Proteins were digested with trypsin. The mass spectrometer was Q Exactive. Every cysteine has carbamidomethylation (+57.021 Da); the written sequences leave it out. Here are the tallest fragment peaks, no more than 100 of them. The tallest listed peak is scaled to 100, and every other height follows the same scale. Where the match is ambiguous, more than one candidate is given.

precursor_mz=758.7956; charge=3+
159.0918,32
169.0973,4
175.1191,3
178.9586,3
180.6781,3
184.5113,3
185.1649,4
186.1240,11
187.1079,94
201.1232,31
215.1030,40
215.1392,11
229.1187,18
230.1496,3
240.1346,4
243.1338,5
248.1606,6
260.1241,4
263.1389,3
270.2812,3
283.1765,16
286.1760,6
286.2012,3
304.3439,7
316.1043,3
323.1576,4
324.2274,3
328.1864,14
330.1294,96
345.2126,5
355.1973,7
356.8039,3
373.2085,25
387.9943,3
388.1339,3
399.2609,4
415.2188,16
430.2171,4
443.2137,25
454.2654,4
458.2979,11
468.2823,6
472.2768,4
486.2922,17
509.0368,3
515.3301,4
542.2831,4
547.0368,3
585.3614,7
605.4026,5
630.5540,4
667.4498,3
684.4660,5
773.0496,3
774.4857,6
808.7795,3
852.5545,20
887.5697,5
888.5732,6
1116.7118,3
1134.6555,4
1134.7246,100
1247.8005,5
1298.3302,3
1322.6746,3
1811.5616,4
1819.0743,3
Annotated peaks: 248.1606: y2 | 684.4660: y6 | 852.5545: y8 | 1134.7246: y11 | 1247.8005: y12 | 215.1030: b2 | 330.1294: b3 | 443.2137: b4 | 542.2831: b5 | 230.1496: y2-H2O | 1116.7118: y11-H2O | 187.1079: a2 | 415.2188: a4 | 169.0973: int PA | 186.1240: int GK | 201.1232: int IS | 215.1392: int IT | 229.1187: int DI | 260.1241: int STA | 283.1765: int PGK | 286.1760: int TAL | 324.2274: int LIP | 328.1864: int VDI | 373.2085: int ISTA | 399.2609: int TALI | 605.4026: int PAPLLI
Candidates:
  DVDIVISTALIPGKPAPLLITK - very likely
PTMs: none
Chemical formula: C106H184N24O30
Calculated mass: 2273.3610 Da
Precursor error: +1.7 ppm
Matched intensity: 73%
Backbone bonds with an ion: 9 of 21
Precursor neutral mass: 2273.365 Da
Order not shown by the fragments: D1-V2, I6-L10, P12-K14, P15-A16, P17-I20, T21-K22